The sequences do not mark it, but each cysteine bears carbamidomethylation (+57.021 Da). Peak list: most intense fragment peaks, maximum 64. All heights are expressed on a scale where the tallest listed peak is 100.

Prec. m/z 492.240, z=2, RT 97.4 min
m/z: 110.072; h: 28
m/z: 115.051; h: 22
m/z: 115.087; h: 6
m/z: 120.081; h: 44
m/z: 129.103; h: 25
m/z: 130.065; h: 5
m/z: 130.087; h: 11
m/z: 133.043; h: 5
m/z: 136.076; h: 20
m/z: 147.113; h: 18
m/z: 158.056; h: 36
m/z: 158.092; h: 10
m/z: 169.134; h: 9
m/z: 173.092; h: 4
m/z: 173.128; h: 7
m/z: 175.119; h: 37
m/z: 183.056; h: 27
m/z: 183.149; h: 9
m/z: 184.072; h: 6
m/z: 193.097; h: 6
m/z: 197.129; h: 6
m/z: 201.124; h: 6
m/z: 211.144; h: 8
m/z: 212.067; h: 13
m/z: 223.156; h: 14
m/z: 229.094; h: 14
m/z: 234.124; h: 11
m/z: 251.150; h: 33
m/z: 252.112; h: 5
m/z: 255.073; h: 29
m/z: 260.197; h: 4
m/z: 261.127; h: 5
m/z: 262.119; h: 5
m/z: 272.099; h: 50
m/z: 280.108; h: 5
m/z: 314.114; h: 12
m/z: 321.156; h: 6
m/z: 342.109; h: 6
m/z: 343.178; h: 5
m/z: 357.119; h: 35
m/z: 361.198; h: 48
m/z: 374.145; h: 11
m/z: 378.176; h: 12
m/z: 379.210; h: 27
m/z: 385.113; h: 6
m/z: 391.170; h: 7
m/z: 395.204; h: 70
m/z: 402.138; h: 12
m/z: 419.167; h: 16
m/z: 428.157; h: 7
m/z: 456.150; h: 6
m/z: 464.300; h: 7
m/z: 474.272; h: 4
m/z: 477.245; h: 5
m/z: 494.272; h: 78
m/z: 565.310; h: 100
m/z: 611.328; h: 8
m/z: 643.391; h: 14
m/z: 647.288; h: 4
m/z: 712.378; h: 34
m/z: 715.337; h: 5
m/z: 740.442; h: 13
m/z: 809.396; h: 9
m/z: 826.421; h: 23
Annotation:
120.081 imm. F
136.076 imm. Y
158.056 b1
158.092 y1-NH3
175.119 y1
234.124 int. NF-CO
255.073 b2-NH3
262.119 int. NF
272.099 b2
321.156 y2-NH3
378.176 y3-NH3
391.170 a3
395.204 y3
402.138 b3-NH3
419.167 b3
477.245 y4-NH3
494.272 y4
565.310 y5
712.378 y6
809.396 y7-NH3
826.421 y7
Putative IDs:
1) [Carbamyl]-NNFAVGYR - secure, 99%
Elemental formula: C43H62N14O13; Matched intensity: 54%; Backbone bonds with an ion: 6 of 7; Species: Homo sapiens; Neutral mass: 982.465 Da

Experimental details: The sample under study is from Homo sapiens. Experimental condition: strain: HEK293T; material: cells; method: Q Exactive, data-dependent MS/MS. enzyme=trypsin. Fragmentation = HCD.